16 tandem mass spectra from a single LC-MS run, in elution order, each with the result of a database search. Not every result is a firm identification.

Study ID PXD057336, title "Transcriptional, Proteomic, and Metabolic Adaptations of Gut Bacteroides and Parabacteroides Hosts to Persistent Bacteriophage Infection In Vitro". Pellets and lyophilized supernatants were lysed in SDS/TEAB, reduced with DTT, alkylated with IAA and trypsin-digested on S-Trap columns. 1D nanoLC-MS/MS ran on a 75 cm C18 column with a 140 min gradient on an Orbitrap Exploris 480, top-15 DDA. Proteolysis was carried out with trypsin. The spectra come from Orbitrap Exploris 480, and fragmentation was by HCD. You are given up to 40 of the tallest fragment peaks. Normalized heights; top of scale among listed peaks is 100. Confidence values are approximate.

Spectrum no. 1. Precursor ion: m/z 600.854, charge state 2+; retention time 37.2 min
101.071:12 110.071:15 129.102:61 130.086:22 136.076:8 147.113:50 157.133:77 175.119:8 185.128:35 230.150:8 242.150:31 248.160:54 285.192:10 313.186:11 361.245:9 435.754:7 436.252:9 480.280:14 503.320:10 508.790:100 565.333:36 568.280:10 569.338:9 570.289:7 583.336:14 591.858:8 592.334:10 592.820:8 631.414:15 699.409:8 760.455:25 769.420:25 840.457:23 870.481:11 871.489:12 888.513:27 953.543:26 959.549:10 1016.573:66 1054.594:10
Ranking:
#1 ALGAQEKAAITK 0.99
Elemental formula: C52H93N15O17 | Observed mass: 1199.693 Da | Order not shown by the fragments: none
Identified fragments:
* 508.790 = y10++
* 157.133 = a2
* 1016.573 = y10
* 129.102 = y1-H2O
* 248.160 = y2
* 147.113 = y1
* 565.333 = y11++
* 185.128 = b2
* 242.150 = b3
* 888.513 = y8
* 953.543 = b10
* 760.455 = y7
* 769.420 = b8
* 840.457 = b9
* 130.086 = y1-NH3
* 631.414 = y6
* 480.280 = y9++
* 871.489 = y8-NH3
* 101.071 = immonium Q
* 313.186 = b4
* 285.192 = a4
* 503.320 = y5
* 1054.594 = b11
* 592.334 = parent-NH3++
* 959.549 = y9
* 436.252 = y8-NH3++
* 361.245 = y3
* 230.150 = y2-H2O
* 570.289 = b6
* 435.754 = y8-H2O++

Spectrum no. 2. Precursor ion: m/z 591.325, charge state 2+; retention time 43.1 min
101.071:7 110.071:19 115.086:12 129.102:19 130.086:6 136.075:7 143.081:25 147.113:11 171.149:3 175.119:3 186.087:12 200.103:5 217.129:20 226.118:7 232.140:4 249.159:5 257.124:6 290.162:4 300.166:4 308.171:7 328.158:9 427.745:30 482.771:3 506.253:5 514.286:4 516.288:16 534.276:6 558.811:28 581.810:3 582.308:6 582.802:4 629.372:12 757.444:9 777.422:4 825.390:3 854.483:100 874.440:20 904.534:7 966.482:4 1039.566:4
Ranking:
#1 AAGQPQIGQVGR 0.99
Elemental formula: C49H84N18O16 | Observed mass: 1180.635 Da | Order not shown by the fragments: P5-Q6, G8-V10
Identified fragments:
* 854.483 = y8
* 427.745 = y8++
* 143.081 = b2
* 516.288 = y5
* 115.086 = a2
* 186.087 = internal GQ
* 629.372 = y6
* 328.158 = b4
* 101.071 = immonium Q
* 226.118 = internal QP
* 257.124 = internal AGQ
* 200.103 = b3
* 232.140 = y2
* 1039.566 = y10
* 300.166 = a4
* 175.119 = y1

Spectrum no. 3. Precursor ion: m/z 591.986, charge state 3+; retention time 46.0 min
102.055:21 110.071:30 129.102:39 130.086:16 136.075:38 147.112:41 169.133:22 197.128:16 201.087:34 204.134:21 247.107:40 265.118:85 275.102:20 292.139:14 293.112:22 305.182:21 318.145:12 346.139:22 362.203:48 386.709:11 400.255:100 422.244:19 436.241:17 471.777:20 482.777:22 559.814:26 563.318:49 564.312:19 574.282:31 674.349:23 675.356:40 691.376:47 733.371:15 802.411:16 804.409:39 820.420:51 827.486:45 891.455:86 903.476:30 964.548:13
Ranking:
#1 RFENKPVVAEAVESAK 0.90
Elemental formula: C78H128N22O25 | Protein's organism: Bacteroides intestinalis | Observed mass: 1772.936 Da | Order not shown by the fragments: R1-K5, E10-E13, S14-A15
Identified fragments:
* 147.112 = y1
* 675.356 = b5
* 129.102 = y1-H2O
* 804.409 = y8
* 903.476 = y9
* 102.055 = immonium E
* 305.182 = y3
* 436.241 = b7++
* 130.086 = y1-NH3
* 733.371 = y7
* 386.709 = b6++
Likely co-fragmented peptide: EYAEQYPGVK/2 at m/z 592.28, with b2 293.112, y4 400.255, y5 563.318, y6 691.376, y7 820.420, y8 891.455

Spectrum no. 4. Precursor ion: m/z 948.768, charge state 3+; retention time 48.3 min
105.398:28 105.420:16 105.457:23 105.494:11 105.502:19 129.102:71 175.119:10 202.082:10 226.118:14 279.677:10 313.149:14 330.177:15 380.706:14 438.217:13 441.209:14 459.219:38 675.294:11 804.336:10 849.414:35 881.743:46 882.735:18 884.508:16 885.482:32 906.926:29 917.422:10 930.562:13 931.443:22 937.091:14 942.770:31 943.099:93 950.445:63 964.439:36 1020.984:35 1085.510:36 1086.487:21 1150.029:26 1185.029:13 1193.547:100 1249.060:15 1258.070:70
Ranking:
#1 SNKESEEIDDSEIIQHDDSDRLNR 0.99
Elemental formula: C113H182N36O50 | Observed mass: 2843.282 Da | Order not shown by the fragments: S1-N2, S11-D17, S19-D20, R21-N23
Identified fragments:
* 1193.547 = y20++
* 943.099 = parent-NH3+++
* 1258.070 = y21++
* 881.743 = y22+++
* 459.219 = b4
* 1085.510 = y18++
* 964.439 = y16++
* 1020.984 = y17++
* 849.414 = y14++
* 942.770 = parent-H2O+++
* 906.926 = y15++
* 1150.029 = y19++
* 330.177 = b3
* 1249.060 = y21-H2O++
* 313.149 = b3-NH3
* 441.209 = b4-H2O
* 380.706 = y6++
* 438.217 = y7++
* 1185.029 = y20-NH3++
* 675.294 = b6
* 175.119 = y1
* 917.422 = b8
* 804.336 = b7
* 279.677 = y4++
* 202.082 = b2

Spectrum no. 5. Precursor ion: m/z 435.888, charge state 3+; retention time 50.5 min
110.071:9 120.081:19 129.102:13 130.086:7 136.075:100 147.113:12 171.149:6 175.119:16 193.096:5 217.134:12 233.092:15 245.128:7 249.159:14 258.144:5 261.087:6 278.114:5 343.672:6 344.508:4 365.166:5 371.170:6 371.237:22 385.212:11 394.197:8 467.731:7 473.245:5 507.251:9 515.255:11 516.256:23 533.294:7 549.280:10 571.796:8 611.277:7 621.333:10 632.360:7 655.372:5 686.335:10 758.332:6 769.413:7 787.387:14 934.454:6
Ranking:
#1 YLMEHVSGIEK 0.99
Elemental formula: C58H92N14O18S | Protein's organism: Bacteroides intestinalis | Observed mass: 1304.642 Da | Order not shown by the fragments: M3-E4, S7-E10
Identified fragments:
* 136.075 = immonium Y
* 249.159 = a2
* 129.102 = y1-H2O
* 147.113 = y1
* 515.255 = y9++
* 385.212 = y7++
* 110.071 = immonium H
* 571.796 = y10++
* 130.086 = y1-NH3
* 632.360 = y6
* 533.294 = y5
* 769.413 = y7
* 258.144 = y2-H2O
Likely co-fragmented peptide: YNPFTHTIC(cam)R/3 at m/z 436.88, with y1 175.119, b2 278.114, y4 549.280, y5 686.335, y6 787.387, y7 934.454

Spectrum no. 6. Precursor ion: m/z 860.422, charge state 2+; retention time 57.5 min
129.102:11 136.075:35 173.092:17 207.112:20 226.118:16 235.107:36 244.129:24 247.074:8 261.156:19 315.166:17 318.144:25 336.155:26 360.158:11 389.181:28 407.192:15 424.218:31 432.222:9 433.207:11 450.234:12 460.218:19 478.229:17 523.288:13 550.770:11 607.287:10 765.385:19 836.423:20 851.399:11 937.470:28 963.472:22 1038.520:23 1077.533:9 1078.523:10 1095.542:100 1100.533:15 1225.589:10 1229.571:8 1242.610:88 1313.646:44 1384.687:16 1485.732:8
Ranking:
#1 YATAAFGTTANQVYNK 0.99
Elemental formula: C77H114N20O25 | Observed mass: 1718.829 Da | Order not shown by the fragments: Y1-A2, N11-Q12, N15-K16
Identified fragments:
* 1095.542 = y10
* 1242.610 = y11
* 1313.646 = y12
* 235.107 = b2
* 136.075 = immonium Y
* 424.218 = y3
* 389.181 = b4-H2O
* 937.470 = y8
* 336.155 = b3
* 318.144 = b3-H2O
* 244.129 = y2-NH3
* 1038.520 = y9
* 836.423 = y7
* 207.112 = a2
* 460.218 = b5-H2O
* 765.385 = y6
* 261.156 = y2
* 478.229 = b5
* 315.166 = internal ATAA
* 173.092 = internal AT
* 1384.687 = y13
* 407.192 = b4
* 523.288 = y4
* 450.234 = a5
* 129.102 = y1-H2O
* 607.287 = b6-H2O
* 1078.523 = y10-NH3
* 1225.589 = y11-NH3
* 1077.533 = y10-H2O
* 1485.732 = y14

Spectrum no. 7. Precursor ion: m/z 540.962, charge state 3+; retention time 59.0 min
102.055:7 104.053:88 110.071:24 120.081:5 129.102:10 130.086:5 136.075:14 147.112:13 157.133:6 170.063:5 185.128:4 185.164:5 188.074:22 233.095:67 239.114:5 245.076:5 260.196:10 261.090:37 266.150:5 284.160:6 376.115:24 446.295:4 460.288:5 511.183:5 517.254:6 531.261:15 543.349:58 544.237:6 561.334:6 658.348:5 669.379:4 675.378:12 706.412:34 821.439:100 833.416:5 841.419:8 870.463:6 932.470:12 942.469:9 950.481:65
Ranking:
#1 KQLFNDSLNTTLAR 0.90
Elemental formula: C70H117N21O23 | Protein's organism: Bacteroides intestinalis | Observed mass: 1619.864 Da | Order not shown by the fragments: K1-S7, T11-R14
Identified fragments:
* 675.378 = y6
* 561.334 = y5
* 120.081 = b2-H2O++
* 658.348 = y6-NH3
* 833.416 = b7
* 460.288 = y4
Likely co-fragmented peptide: MEDYPSVLK/2 at m/z 541.26, with y1 147.112, y2 260.196, b2 261.090, b3 376.115, y4 446.295, y5 543.349, y6 706.412, y7 821.439, y8 950.481

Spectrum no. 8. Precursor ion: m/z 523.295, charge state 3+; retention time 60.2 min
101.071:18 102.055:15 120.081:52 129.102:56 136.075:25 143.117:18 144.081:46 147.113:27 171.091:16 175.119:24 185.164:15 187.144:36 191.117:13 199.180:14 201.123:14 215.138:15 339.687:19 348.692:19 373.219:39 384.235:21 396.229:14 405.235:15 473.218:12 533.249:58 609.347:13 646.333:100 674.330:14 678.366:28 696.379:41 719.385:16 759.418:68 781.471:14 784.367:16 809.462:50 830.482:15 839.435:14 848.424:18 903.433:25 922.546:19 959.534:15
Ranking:
#1 NRIPQSLILC(cam)PTR 0.99
Elemental formula: C67H118N22O19S | Observed mass: 1566.863 Da | Order not shown by the fragments: N1-I3, P4-Q5, P11-T12
Identified fragments:
* 646.333 = y5
* 759.418 = y6
* 533.249 = y4
* 809.462 = b7
* 696.379 = b6
* 373.219 = y3
* 678.366 = b6-H2O
* 175.119 = y1
* 384.235 = b3
* 922.546 = b8
* 348.692 = b6++
* 339.687 = b6-H2O++
* 101.071 = immonium Q
* 959.534 = y8
* 405.235 = b7++
* 201.123 = internal SL
* 396.229 = b7-H2O++
* 781.471 = a7
* 609.347 = b5

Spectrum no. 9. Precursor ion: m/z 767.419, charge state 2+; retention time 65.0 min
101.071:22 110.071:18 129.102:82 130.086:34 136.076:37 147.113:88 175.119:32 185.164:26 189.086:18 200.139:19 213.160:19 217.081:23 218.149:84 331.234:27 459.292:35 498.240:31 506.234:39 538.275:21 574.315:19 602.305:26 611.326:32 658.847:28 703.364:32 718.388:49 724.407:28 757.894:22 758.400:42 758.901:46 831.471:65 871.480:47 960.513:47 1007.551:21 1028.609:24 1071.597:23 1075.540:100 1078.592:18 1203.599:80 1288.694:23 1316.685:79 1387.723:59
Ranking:
#1 YRADVLIEDQLAK 0.99
Elemental formula: C68H112N18O22 | Observed mass: 1532.823 Da | Order not shown by the fragments: Y1-D4, V5-L6
Identified fragments:
* 1075.540 = b9
* 147.113 = y1
* 218.149 = y2
* 129.102 = y1-H2O
* 1203.599 = b10
* 1316.685 = b11
* 831.471 = b7
* 1387.723 = b12
* 718.388 = b6
* 960.513 = b8
* 758.901 = parent-NH3++
* 506.234 = b4
* 136.076 = immonium Y
* 459.292 = y4
* 130.086 = y1-NH3
* 703.364 = y6
* 658.847 = b11++
* 331.234 = y3
* 185.164 = internal VL-CO
* 602.305 = b10++
* 1028.609 = y9
* 1288.694 = a11
* 101.071 = immonium Q
* 538.275 = b9++
* 213.160 = internal VL
* 574.315 = y5
* 200.139 = y2-H2O

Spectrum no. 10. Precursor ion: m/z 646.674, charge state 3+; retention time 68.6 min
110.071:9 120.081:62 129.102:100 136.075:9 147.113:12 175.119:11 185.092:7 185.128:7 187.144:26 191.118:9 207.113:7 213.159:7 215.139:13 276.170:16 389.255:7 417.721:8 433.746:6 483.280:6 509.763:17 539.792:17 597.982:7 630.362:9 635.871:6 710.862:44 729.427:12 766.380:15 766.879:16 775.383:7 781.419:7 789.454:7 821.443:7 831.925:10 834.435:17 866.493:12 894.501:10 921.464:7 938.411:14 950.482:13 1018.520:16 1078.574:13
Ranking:
#1 FKIEPNEDVHVNDLIR 0.99
Elemental formula: C86H136N24O27 | Observed mass: 1937.000 Da | Order not shown by the fragments: F1-K2, P5-D8, N12-I15
Identified fragments:
* 120.081 = immonium F
* 710.862 = y12++
* 766.879 = y13-H2O++ 13C
* 276.170 = b2
* 766.380 = y13-H2O++
* 729.427 = y6
* 175.119 = y1
* 831.925 = y14++
* 110.071 = immonium H
* 630.362 = y5
* 389.255 = b3
* 775.383 = y13++
* 483.280 = y8++
* 433.746 = y7++

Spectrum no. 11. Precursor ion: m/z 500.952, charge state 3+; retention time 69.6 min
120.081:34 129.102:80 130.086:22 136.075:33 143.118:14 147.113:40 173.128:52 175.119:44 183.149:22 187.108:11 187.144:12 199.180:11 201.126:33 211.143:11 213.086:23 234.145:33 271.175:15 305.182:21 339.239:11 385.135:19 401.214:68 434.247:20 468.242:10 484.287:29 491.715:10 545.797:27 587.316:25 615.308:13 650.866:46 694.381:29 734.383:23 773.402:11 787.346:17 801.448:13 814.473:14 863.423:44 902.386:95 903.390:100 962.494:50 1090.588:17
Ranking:
#1 ISPLKVEFSVPER 0.99
Elemental formula: C69H113N17O20 | Observed mass: 1499.834 Da | Order not shown by the fragments: P3-L4, S9-V10, P11-E12
Identified fragments:
* 401.214 = y3
* 173.128 = a2
* 962.494 = y8
* 650.866 = y11++
* 863.423 = y7
* 175.119 = y1
* 120.081 = immonium F
* 201.126 = b2
* 694.381 = y12++
* 545.797 = y9++
* 587.316 = y5
* 734.383 = y6
* 183.149 = internal PL-CO
* 434.247 = y11+++
* 1090.588 = y9
* 339.239 = internal PLK
* 211.143 = internal PL
* 187.108 = internal SV

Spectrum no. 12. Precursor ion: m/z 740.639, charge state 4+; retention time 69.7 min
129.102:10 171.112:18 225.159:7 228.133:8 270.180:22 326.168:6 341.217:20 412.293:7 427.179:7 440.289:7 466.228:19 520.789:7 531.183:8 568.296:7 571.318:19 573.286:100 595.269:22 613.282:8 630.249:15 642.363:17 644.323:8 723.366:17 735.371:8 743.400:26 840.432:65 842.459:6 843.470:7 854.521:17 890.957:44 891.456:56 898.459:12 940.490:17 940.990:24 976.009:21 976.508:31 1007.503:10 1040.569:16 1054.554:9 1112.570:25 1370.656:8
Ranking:
#1 AKQQELAEPQTAEPVEVAPTVTAPVEAR 0.60
Observed mass: 2958.527 Da
Identified fragments:
* 743.400 = y7
* 571.318 = y5
* 1040.569 = y10
* 898.459 = b8
* 520.789 = y10++
Likely co-fragmented peptide: LGVAVTPLVEEPGDTQRPVDK/3 at m/z 740.73, with b2 171.112, b3 270.180, b4 341.217, y7 843.470, y10 1112.570, y12 1370.656

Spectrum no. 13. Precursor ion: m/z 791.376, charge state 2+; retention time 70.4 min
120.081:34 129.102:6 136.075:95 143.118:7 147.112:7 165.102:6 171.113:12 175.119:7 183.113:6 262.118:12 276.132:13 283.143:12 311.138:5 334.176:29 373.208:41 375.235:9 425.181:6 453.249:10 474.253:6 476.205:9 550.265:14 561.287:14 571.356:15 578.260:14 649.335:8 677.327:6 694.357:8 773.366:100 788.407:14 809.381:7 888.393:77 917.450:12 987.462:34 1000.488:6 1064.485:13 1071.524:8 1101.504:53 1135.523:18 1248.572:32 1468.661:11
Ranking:
#1 IGYFNVDPDSTPEK 0.99
Elemental formula: C71H104N16O25 | Observed mass: 1580.737 Da | Order not shown by the fragments: P8-D9, P12-E13
Identified fragments:
* 773.366 = y7
* 136.075 = immonium Y
* 888.393 = y8
* 1101.504 = y10
* 373.208 = y3
* 120.081 = immonium F
* 987.462 = y9
* 1248.572 = y11
* 334.176 = b3
* 561.287 = y5
* 578.260 = b5-NH3
* 283.143 = internal YF-CO
* 262.118 = internal FN
* 171.113 = b2
* 1468.661 = y13
* 694.357 = b6
* 147.112 = y1
* 143.118 = a2
* 809.381 = b7
* 677.327 = b6-NH3
* 425.181 = internal YFN
* 474.253 = y4
* 129.102 = y1-H2O
* 311.138 = internal YF
Likely co-fragmented peptide: GIFQAM(ox)EGC(cam)PVTVR/2 at m/z 790.88, with y1 175.119, y3 375.235, y5 571.356, y7 788.407, y8 917.450, y9 1064.485, y10 1135.523

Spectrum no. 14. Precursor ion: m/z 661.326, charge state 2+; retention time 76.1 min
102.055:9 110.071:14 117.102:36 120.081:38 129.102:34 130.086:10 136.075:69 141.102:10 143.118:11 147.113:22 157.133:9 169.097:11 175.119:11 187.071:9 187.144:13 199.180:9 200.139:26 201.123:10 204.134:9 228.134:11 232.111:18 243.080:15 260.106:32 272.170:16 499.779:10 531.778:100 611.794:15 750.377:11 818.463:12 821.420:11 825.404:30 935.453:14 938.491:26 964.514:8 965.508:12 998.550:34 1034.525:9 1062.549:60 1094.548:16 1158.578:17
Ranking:
#1 VC(cam)PM(ox)DLTAALSK 0.90
Elemental formula: C55H96N14O19S2 | Observed mass: 1320.637 Da | Order not shown by the fragments: P3-M4, D5-S11
Identified fragments:
* 531.778 = y10++
* 1062.549 = y10
* 998.550 = y10-CH4SO
* 129.102 = y1-H2O
* 260.106 = b2
* 147.113 = y1
* 232.111 = a2
* 1158.578 = y11-CH4SO
* 611.794 = y11++
* 818.463 = y8
* 499.779 = y10-CH4SO++
* 130.086 = y1-NH3

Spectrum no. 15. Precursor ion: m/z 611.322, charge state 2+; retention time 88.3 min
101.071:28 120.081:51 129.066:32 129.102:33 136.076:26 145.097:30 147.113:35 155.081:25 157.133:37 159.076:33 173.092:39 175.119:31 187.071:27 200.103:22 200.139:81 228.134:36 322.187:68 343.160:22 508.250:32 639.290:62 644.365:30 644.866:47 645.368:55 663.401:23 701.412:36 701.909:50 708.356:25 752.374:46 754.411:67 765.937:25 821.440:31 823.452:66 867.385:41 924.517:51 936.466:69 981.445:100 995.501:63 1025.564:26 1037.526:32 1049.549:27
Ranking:
#1 ATIDLDGFELK 0.99
Elemental formula: C55H88N12O19 | Observed mass: 1220.629 Da | Order not shown by the fragments: A1-T2, D6-L10
Identified fragments:
* 936.466 = y8
* 120.081 = immonium F
* 173.092 = b2
* 147.113 = y1
* 129.102 = y1-H2O
* 821.440 = y7
* 145.097 = a2
* 1049.549 = y9
* 708.356 = y6
* 155.081 = b2-H2O
Likely co-fragmented peptide: GAINDLMADFR/2 at m/z 611.79, with b2 129.066, y1 175.119, y2 322.187, y4 508.250, y5 639.290, y6 752.374, y8 981.445

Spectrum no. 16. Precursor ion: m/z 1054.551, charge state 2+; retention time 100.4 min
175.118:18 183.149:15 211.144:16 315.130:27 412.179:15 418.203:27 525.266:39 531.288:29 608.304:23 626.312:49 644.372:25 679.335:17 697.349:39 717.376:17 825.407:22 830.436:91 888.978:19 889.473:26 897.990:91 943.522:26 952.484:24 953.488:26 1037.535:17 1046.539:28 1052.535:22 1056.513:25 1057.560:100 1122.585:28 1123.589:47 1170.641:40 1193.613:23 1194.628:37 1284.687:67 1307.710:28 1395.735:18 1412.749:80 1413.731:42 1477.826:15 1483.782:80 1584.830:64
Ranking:
#1 AGANPLTAQNINIGEILNER 0.90
Elemental formula: C89H150N28O31 | Protein's organism: Bacteroides intestinalis | Observed mass: 2107.087 Da | Order not shown by the fragments: A1-N4, P5-L6, G14-E15, N18-E19
Identified fragments:
* 1057.560 = y9
* 897.990 = y16++
* 830.436 = y7
* 1483.782 = y13
* 1412.749 = y12
* 1284.687 = y11
* 1584.830 = y14
* 1170.641 = y10
* 531.288 = y4
* 418.203 = y3
* 943.522 = y8
* 889.473 = y16-NH3++
* 644.372 = y5
* 608.304 = b7-NH3
* 888.978 = y16-H2O++
* 175.118 = y1
* 679.335 = b8-NH3
* 211.144 = internal PL
* 183.149 = internal PL-CO